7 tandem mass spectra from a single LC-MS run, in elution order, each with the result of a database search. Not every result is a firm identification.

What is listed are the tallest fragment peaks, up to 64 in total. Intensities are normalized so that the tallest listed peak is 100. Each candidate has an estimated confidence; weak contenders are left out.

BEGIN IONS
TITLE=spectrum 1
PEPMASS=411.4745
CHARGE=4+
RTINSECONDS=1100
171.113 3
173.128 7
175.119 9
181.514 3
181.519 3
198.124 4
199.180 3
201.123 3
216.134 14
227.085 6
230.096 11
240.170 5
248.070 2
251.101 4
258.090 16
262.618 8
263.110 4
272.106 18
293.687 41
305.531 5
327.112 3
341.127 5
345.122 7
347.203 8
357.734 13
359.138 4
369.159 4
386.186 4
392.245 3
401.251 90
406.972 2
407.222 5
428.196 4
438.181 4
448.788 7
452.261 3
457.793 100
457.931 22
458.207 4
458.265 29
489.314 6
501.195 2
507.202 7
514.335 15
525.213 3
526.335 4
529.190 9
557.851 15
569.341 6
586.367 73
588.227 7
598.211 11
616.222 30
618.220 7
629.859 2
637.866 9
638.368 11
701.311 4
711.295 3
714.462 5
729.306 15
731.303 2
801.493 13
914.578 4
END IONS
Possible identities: none found

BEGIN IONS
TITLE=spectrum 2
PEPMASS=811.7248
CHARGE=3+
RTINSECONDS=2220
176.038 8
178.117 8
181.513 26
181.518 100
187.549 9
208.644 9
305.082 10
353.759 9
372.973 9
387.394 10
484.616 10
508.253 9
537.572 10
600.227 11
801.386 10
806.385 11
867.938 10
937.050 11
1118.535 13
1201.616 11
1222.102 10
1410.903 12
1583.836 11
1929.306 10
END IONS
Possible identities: unknown

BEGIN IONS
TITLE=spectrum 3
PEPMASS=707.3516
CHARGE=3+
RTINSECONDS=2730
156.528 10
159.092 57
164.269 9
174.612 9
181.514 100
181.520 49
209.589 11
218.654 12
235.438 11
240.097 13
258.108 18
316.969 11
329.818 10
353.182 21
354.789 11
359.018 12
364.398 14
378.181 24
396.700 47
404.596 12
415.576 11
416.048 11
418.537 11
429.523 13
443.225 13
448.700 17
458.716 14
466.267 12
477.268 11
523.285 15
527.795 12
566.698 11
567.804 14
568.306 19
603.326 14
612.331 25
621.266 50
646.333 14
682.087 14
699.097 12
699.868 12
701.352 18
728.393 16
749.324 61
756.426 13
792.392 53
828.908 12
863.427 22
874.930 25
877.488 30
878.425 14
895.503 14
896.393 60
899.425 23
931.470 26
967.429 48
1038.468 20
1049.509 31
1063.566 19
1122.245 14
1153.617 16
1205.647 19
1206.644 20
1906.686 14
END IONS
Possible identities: no reliable match
A peptide near this m/z would explain some peaks: EQIIRPASWAAFQDQC[Carbamidomethyl]AK, charge 3, m/z 707.02; its peaks: 258.108 = b2, 378.181 = y3, 621.266 = y5, 749.324 = y6, 895.503 = b8, 896.393 = y7, 967.429 = y8, 1038.468 = y9

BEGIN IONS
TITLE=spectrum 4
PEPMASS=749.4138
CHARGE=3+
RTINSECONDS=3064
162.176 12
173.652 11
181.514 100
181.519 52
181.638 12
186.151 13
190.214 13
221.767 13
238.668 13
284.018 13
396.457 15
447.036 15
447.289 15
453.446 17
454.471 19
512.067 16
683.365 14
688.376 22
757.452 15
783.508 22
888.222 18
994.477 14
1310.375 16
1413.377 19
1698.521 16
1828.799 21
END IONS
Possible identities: no peptide assigned

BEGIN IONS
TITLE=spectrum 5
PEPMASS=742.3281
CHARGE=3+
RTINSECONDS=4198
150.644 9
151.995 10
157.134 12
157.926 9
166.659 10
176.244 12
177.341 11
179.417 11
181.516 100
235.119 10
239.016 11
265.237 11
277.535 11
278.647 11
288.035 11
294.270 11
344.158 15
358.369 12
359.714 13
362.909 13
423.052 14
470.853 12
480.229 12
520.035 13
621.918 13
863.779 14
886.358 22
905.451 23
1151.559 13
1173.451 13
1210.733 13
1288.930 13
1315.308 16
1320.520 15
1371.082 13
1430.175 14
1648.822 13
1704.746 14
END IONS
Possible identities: no reliable match

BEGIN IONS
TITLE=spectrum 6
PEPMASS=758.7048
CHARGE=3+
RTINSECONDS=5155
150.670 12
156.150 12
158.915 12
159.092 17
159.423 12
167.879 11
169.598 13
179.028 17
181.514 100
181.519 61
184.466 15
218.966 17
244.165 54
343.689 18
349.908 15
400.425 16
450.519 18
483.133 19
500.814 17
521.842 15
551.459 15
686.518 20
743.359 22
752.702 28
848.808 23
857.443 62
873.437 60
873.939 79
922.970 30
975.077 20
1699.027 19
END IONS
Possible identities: no reliable match

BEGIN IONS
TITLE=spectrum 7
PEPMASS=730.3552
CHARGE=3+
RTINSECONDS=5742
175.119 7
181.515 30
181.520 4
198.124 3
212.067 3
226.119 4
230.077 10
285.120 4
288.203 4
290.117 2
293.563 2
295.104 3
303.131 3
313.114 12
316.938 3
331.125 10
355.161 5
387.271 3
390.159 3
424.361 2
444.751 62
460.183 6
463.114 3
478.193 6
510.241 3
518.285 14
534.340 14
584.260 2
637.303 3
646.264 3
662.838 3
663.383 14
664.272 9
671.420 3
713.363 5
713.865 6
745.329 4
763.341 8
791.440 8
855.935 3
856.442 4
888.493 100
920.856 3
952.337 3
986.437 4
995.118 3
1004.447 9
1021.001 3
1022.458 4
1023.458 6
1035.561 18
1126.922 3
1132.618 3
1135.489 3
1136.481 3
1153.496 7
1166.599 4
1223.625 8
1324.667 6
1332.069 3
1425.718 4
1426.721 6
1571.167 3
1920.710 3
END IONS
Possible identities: none found
A peptide near this m/z would explain some peaks: DNTFWVTTGMFPQEFVLR, charge 3, m/z 730.02; its peaks: 175.119 = y1, 230.077 = b2, 288.203 = y2, 331.125 = b3, 387.271 = y3, 478.193 = b4, 534.340 = y4, 663.383 = y5, 664.272 = b5, 763.341 = b6, 791.440 = y6, 888.493 = y7, 1022.458 = b9, 1035.561 = y8, 1153.496 = b10, 1166.599 = y9, 1223.625 = y10, 1324.667 = y11, 1425.718 = y12

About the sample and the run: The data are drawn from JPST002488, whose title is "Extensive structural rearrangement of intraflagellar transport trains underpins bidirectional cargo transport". Organism(s): Chlamydomonas reinhardtii. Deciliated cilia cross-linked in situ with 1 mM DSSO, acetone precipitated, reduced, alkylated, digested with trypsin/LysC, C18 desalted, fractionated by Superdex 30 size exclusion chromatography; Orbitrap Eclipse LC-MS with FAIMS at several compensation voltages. The sample: strain: CC-4422 (dhc1b-3, mt+); genotype: dhc1b-3 temperature-sensitive dynein-2 heavy chain mutant; material: cilia; treatment: 34 °C for 10 hours, in situ DSSO cross-linking; medium: Tris-acetate-phosphate (TAP); extract: DSSO cross-linked peptides, size exclusion chromatography fraction; fraction: SEC C4. Enzyme used for proteolysis: trypsin. MS instrument: Orbitrap Eclipse.